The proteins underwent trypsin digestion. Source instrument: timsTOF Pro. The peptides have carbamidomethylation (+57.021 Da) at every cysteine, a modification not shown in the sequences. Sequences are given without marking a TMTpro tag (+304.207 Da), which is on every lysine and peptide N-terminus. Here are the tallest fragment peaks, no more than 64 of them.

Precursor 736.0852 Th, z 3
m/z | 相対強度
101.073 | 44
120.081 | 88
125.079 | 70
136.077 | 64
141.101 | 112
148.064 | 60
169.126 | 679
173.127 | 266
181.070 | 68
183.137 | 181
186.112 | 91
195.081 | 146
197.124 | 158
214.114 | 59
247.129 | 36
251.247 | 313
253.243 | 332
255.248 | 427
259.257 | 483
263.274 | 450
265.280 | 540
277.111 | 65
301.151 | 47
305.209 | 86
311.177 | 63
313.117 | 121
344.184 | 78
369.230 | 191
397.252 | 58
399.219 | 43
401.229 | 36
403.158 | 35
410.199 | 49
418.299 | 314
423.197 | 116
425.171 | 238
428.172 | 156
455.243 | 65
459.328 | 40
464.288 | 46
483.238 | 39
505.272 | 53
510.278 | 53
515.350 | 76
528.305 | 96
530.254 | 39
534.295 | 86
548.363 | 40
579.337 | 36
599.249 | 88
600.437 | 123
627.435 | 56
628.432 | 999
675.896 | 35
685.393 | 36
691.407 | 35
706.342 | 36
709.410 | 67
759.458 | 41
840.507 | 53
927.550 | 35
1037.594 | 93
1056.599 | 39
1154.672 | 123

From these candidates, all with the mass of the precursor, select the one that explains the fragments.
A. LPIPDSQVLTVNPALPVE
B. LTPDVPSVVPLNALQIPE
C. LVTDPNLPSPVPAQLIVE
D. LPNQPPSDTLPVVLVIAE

LPIPDSQVLTVNPALPVE, labeled A.

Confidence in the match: 90%
Peak identities: 247.13 y2, 344.18 y3, 418.30 b1, 515.35 b2, 528.31 y5, 600.44 a3, 628.43 b3, 840.51 b5, 927.55 b6, 1037.59 b7-H2O, 1154.67 b8